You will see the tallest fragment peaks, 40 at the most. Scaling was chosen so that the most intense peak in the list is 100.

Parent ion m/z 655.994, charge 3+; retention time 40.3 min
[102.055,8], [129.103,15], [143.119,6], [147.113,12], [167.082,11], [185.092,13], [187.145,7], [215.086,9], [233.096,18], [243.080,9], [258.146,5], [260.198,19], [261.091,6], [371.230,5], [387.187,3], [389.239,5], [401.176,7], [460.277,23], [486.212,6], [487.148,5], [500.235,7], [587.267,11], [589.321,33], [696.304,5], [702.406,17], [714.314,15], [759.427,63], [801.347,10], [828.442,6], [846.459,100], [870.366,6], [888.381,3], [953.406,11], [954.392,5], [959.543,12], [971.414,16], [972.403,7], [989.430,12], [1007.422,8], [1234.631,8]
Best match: EMEDKVSSTLSGLEAELK
ID confidence: near certain, 99%
Lower-ranked matches: n/a
Bond coverage: 10 of 17
Labelled peaks:
102.055	a1
129.103	y1-H2O
147.113	y1
233.096	a2
243.080	b2-H2O
258.146	int. LSG
260.198	y2
261.091	b2
371.230	y3-H2O
387.187	int. SGLE
389.239	y3
401.176	b7-H2O(2+)
460.277	y4
487.148	b4-H2O
589.321	y5
702.406	y6
714.314	b6-H2O
759.427	y7
801.347	b7-H2O
828.442	y8-H2O
846.459	y8
888.381	b8-H2O
959.543	y9
989.430	b9-H2O

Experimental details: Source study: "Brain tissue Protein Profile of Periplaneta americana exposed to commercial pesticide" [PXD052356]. The material is from Periplaneta americana. The sample: material: brain tissue; treatment: commercial pesticide (Laxman Rekha). The digest was prepared with trypsin. The instrument in this experiment was Q Exactive; ions were fragmented by HCD.